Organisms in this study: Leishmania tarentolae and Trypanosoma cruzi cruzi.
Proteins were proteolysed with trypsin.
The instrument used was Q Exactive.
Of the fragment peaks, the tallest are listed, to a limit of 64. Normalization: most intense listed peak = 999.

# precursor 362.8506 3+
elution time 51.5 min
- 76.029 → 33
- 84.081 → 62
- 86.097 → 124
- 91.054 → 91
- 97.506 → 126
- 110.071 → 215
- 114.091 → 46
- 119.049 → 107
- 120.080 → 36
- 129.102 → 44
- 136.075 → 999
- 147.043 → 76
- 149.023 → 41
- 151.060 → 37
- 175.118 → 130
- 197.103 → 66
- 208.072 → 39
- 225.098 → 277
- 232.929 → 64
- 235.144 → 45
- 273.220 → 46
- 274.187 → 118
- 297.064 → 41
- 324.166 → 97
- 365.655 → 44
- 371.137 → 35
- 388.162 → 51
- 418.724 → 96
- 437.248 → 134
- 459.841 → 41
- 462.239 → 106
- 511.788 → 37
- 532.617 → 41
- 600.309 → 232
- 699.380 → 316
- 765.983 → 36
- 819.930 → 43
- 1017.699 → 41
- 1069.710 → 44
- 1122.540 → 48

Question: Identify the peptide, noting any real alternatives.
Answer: {"YSHVYYVR": 0.99}

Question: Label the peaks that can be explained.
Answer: 175.118: y1 +R | 274.187: y2 +V | 437.248: y3 +Y | 600.309: y4 +Y | 699.380: y5 +V | 418.724: y6²⁺ +H | 462.239: y7²⁺ +S | 388.162: b3 +YSH | 197.103: int. SH-CO | 225.098: int. SH | 324.166: int. SHV | 110.071: immonium H | 136.075: immonium Y